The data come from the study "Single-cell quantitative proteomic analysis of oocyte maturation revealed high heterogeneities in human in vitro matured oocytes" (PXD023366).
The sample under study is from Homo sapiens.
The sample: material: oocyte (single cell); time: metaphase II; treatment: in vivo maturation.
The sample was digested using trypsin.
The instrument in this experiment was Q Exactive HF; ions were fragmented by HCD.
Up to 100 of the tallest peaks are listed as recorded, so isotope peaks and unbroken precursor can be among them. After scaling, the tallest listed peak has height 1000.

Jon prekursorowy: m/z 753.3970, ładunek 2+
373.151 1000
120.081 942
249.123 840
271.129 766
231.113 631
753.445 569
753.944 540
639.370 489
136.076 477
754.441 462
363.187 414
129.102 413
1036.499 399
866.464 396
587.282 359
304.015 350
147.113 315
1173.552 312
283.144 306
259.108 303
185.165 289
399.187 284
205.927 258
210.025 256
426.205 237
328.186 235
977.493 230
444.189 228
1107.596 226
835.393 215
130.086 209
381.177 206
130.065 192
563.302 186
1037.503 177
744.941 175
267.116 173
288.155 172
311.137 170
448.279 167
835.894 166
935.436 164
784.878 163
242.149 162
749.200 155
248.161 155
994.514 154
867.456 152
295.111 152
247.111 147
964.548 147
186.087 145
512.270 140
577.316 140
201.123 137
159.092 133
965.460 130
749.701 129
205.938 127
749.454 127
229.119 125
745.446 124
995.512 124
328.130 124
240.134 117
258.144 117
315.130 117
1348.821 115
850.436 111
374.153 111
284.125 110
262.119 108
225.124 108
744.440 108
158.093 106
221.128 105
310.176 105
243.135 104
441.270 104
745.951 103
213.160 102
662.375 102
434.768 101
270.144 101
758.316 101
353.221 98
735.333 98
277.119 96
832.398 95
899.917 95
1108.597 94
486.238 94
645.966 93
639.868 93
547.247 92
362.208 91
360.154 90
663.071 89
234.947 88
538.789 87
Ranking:
- [Formyl]-ELQLQGFVDTVTK [0.85]
Formula: C67H108N16O23
Precursor mass error: +1.4 ppm
Intensity explained: 24%
Cleavages seen: 9 of 12
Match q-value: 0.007
Source protein: Inactive protein-arginine deiminase type-6 (PADI6, Q6TGC4)
Location: 322-334
Organism: Homo sapiens
Order not fixed by the main ion series: E1-L2, G6-F7, T10-V11
Annotated peaks: imm F 120.08, y1-H2O 129.10, y1-NH3 130.09, y1 147.11, a2 243.14, y2 248.16, b2 271.13, b3-H2O 381.18, b3 399.19, y4 448.28, b4 512.27, y5 563.30, y6 662.38, y8 866.46, y9-NH3 977.49, y9 994.51, y9 isotope 995.51, y10 1107.60, y10 isotope 1108.60